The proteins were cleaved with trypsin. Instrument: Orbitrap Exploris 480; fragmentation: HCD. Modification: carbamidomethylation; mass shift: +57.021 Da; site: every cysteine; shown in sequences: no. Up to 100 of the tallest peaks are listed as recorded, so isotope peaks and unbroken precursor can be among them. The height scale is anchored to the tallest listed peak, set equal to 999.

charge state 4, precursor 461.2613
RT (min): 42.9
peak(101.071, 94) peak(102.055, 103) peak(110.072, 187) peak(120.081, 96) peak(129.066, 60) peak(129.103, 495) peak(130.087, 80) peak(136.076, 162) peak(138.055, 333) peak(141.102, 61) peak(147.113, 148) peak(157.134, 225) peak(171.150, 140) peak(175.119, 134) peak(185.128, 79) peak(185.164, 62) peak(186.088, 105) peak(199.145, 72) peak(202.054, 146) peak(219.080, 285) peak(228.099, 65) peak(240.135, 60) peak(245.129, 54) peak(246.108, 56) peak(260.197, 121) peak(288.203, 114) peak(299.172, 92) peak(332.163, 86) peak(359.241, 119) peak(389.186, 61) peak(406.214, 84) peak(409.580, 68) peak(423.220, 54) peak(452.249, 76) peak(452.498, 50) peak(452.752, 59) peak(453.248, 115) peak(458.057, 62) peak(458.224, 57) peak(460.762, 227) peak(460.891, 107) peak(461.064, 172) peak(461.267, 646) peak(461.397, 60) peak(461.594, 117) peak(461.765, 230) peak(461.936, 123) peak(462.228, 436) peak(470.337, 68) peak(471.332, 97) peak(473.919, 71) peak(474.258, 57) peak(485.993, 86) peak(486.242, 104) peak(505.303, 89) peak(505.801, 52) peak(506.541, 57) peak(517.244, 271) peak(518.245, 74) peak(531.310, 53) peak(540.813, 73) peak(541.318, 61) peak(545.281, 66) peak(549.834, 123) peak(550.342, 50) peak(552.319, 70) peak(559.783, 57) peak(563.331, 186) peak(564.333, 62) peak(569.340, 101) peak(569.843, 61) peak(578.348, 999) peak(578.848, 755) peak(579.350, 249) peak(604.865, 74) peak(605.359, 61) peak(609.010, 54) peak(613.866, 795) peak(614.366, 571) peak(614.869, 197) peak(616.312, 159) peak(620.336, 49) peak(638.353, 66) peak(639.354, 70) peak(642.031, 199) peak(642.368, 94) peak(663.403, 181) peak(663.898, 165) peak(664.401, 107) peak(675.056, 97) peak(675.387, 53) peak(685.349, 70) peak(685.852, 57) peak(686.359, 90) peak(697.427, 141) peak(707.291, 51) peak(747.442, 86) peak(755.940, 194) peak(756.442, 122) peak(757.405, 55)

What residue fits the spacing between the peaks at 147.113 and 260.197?
The residue matching the gap of 113.084 is leucine or isoleucine (L/I), residue mass 113.084.

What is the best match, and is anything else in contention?
AM[+15.9949]IGQVAGGGRTEKPLLK [99%]

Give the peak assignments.
147.113 y1
260.197 y2
470.337 y4
549.834 y10++
578.348 y11++
613.866 y12++
409.580 y12+++
663.403 y13++
755.940 y15++
219.080 b2
332.163 b3
389.186 b4
517.244 b5
616.312 b6
129.103 y1-H2O
130.087 y1-NH3
569.340 y11-H2O++
604.865 y12-H2O++
453.248 b5-CH4SO
552.319 b6-CH4SO
186.088 int. AGG
299.172 int. IGQ
101.071 immonium Q
102.055 immonium E
518.245 b5 isotope
569.843 y11-H2O++ isotope
578.848 y11++ isotope
579.350 y11++ 2nd isotope
614.366 y12++ isotope
614.869 y12++ 2nd isotope
663.898 y13++ isotope
664.401 y13++ 2nd isotope
756.442 y15++ isotope